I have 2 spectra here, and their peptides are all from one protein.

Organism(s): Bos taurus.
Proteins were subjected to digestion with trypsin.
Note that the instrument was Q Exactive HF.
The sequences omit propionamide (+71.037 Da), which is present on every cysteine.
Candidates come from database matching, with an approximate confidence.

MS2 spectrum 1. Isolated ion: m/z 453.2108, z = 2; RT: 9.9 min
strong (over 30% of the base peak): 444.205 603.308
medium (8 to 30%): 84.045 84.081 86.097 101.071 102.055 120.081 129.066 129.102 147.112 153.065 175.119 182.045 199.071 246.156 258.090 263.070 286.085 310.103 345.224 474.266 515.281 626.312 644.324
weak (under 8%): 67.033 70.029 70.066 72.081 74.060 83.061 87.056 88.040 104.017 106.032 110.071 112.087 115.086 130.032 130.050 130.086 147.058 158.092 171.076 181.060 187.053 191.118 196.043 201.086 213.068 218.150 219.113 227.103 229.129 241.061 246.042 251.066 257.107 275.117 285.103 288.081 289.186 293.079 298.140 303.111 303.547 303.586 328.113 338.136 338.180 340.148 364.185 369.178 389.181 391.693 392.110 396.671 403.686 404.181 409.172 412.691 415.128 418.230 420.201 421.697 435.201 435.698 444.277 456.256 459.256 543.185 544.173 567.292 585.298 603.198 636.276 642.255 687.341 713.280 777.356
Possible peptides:
1. QCEEVAR (0.99)
Peak identities:
175.12 → y1
246.16 → y2
345.22 → y3
474.27 → y4
603.31 → y5
777.36 → y6
389.18 → y6++
303.11 → b2
158.09 → y1-NH3
229.13 → y2-NH3
456.26 → y4-H2O
585.30 → y5-H2O
285.10 → b2-H2O
286.09 → b2-NH3
415.13 → b3-NH3
543.19 → b4-H2O
544.17 → b4-NH3
642.26 → b5-H2O
101.07 → a1
275.12 → a2
444.21 → parent-H2O++
72.08 → V immonium
84.05 → E-H2O immonium
102.06 → E immonium
112.09 → R-NH3 immonium

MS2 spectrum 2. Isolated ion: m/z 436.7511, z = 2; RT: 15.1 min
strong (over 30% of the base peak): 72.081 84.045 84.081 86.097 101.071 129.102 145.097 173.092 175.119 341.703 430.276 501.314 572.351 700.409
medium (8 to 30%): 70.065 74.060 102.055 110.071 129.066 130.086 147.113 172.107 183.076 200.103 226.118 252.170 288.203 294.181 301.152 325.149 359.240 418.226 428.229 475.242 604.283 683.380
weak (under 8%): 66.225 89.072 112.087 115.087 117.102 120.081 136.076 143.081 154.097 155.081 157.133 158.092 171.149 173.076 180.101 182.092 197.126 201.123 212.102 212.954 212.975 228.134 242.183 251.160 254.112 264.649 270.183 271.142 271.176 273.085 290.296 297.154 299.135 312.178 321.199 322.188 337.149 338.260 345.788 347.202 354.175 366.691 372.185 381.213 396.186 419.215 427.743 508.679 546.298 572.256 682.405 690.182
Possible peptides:
1. TAQAAAALR (0.99)
Peak identities:
175.12 → y1
288.20 → y2
359.24 → y3
430.28 → y4
501.31 → y5
251.16 → y5++
572.35 → y6
700.41 → y7
173.09 → b2
301.15 → b3
372.19 → b4
158.09 → y1-NH3
271.18 → y2-NH3
683.38 → y7-NH3
155.08 → b2-H2O
354.18 → b4-H2O
74.06 → a1
145.10 → a2
427.74 → parent-H2O++
115.09 → AA-CO internal
143.08 → AA internal
172.11 → AQ-CO internal
200.10 → AQ internal
84.05 → Q-NH3 immonium
86.10 → L/I immonium
101.07 → Q immonium
112.09 → R-NH3 immonium

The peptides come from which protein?
Galactokinase (GALK1, A6H768).

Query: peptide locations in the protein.
QCEEVAR (242-248), TAQAAAALR (288-296).

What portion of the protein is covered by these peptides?
Residues covered: 16; residues in the protein: 392; coverage: 4%.